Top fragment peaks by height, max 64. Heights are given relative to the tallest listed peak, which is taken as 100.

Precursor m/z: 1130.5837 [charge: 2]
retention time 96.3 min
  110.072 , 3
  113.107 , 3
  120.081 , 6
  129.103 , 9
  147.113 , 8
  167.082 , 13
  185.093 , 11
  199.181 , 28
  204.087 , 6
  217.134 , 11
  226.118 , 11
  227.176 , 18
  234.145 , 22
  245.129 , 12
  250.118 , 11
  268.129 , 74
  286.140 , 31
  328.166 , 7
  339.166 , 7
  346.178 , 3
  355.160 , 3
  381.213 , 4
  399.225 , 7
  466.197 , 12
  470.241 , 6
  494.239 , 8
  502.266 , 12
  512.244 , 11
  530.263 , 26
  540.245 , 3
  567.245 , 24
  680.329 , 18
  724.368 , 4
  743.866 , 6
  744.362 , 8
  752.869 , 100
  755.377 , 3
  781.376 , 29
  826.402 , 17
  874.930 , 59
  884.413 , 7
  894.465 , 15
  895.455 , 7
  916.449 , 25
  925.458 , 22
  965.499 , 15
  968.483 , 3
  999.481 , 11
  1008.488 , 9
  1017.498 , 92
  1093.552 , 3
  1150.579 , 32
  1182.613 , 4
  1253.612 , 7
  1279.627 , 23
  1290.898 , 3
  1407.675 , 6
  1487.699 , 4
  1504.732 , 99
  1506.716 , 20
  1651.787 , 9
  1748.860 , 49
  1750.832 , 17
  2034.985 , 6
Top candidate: IIPSTPFPQEGQALTLTCESK
Probability: 99%
Modified residues: none | Calculated mass: 2259.1457 Da | Mass error: +3.2 ppm | Share of listed intensity explained: 86% | Bond coverage: 17 of 20 | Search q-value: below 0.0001 | Protein's organism: Mus musculus | Precursor neutral mass: 2259.153 Da | Residues whose order the peaks leave open: P3-S4, C18-E19
Assigned peaks:
  110.072 , 3 <n/a>
  113.107 , 3 <n/a>
  120.081 , 6 <imm F>
  129.103 , 9 <y1-H2O>
  147.113 , 8 <y1>
  167.082 , 13 <int. PS-H2O>
  185.093 , 11 <int. PS>
  199.181 , 28 <a2>
  204.087 , 6 <n/a>
  217.134 , 11 <int. PF-CO>
  226.118 , 11 <int. PQ>
  227.176 , 18 <b2>
  234.145 , 22 <y2>
  245.129 , 12 <int. PF>
  250.118 , 11 <n/a>
  268.129 , 74 <int. PST-H2O>
  286.140 , 31 <int. PST>
  328.166 , 7 <int. TPF-H2O>
  339.166 , 7 <n/a>
  346.178 , 3 <int. TPF>
  355.160 , 3 <int. PQE>
  381.213 , 4 <n/a>
  399.225 , 7 <int. IPST>
  466.197 , 12 <y4>
  470.241 , 6 <int. PFPQ>
  494.239 , 8 <n/a>
  502.266 , 12 <n/a>
  512.244 , 11 <n/a>
  530.263 , 26 <int. PSTPF>
  540.245 , 3 <int. PQEGQ>
  567.245 , 24 <y5>
  680.329 , 18 <y6>
  724.368 , 4 <n/a>
  743.866 , 6 <y14-H2O^2>
  744.362 , 8 <y14-NH3^2>
  752.869 , 100 <y14^2>
  755.377 , 3 <n/a>
  781.376 , 29 <y7>
  826.402 , 17 <y15^2>
  874.930 , 59 <y16^2>
  884.413 , 7 <n/a>
  894.465 , 15 <y8>
  895.455 , 7 <n/a>
  916.449 , 25 <y17-H2O^2>
  925.458 , 22 <y17^2>
  965.499 , 15 <y9>
  968.483 , 3 <n/a>
  999.481 , 11 <n/a>
  1008.488 , 9 <y19-H2O^2>
  1017.498 , 92 <y19^2>
  1093.552 , 3 <y10>
  1150.579 , 32 <y11>
  1182.613 , 4 <n/a>
  1253.612 , 7 <n/a>
  1279.627 , 23 <y12>
  1290.898 , 3 <n/a>
  1407.675 , 6 <y13>
  1487.699 , 4 <y14-NH3>
  1504.732 , 99 <y14>
  1506.716 , 20 <n/a>
  1651.787 , 9 <y15>
  1748.860 , 49 <y16>
  1750.832 , 17 <n/a>
  2034.985 , 6 <n/a>

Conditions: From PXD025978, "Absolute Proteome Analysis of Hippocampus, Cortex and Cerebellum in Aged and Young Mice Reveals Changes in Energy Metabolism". The sample derives from Mus musculus. Recorded for this sample: strain: C57BL/10J; extract: SDS lysate, MED FASP LysC and trypsin digest. Digestion protease: trypsin. Acquisition details: instrument Q Exactive HF, fragmentation HCD.